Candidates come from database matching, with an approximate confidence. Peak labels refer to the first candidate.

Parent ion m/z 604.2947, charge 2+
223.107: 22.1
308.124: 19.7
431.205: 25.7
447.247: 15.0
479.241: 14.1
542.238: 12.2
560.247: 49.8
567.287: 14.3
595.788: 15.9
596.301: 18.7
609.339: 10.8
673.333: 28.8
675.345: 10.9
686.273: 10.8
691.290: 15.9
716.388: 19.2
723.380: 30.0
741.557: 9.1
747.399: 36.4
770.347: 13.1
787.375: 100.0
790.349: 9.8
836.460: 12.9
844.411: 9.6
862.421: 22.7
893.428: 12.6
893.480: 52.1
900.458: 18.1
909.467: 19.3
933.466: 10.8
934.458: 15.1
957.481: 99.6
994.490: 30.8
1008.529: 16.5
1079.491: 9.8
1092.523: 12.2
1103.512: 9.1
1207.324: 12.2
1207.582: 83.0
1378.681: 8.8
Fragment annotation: 431.205 -> y3, 560.247 -> y4, 673.333 -> y5, 787.375 -> y6, 900.458 -> y7, 957.481 -> y8, 479.241 -> y8 2+, 308.124 -> b3, 542.238 -> y4-H2O, 723.380 -> y6-CH4SO, 770.347 -> y6-NH3, 836.460 -> y7-CH4SO, 893.480 -> y8-CH4SO, 447.247 -> y8-CH4SO 2+, 1103.512 -> y9-NH3, 223.107 -> a2, 1207.582 -> precursor
Leading candidate: SYGLNIEM[Oxidation]HK
Estimated confidence: 90%
Other contenders: SYGLNIEMH[Oxidation]K, probability 5%
Monoisotopic mass: 1206.5703 Da
Explained intensity: 63%
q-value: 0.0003
Observed mass: 1206.575 Da

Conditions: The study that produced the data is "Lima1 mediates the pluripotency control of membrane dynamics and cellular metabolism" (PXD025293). Origin (species): Mus musculus. Proteins were proteolysed with trypsin. Spectra were acquired on timsTOF Pro. Multiply charged fragments may be listed at their singly charged m/z, since the data were charge-deconvoluted.